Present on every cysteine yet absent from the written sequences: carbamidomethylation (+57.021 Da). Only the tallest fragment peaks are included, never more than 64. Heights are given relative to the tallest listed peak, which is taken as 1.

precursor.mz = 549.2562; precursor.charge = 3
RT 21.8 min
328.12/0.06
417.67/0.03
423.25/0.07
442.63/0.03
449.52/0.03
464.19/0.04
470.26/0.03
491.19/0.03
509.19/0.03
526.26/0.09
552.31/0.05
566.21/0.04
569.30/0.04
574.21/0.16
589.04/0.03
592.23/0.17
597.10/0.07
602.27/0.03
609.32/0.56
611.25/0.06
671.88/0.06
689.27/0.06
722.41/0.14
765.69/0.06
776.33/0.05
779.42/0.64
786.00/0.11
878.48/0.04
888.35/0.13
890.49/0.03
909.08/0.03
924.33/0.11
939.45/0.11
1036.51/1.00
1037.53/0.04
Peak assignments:
423.25 y(3)
552.31 y(4)
609.32 y(5)
722.41 y(6)
779.42 y(7)
939.45 y(8)
1036.51 y(9)
509.19 b(4)
924.33 b(8)
592.23 b(5)-H2O
689.27 b(6)-H2O
Ranking:
1. YDETTPCGLGEYLK | almost certain
Formula: C72H108N16O26S
Calculated mass: 1644.7341 Da
Backbone bonds with an ion: 8 of 13
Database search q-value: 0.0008
From protein: Elicitin (P43SY_010667, A0AAD5LRH5)
Position in protein: 21-34
Stretches of unproven order: Y1-T4, Y12-K14

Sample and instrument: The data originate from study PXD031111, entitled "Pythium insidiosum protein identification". This one is from Pythium sp. PV So7. Enzyme: trypsin. Measured on Bruker Daltonics micrOTOF series.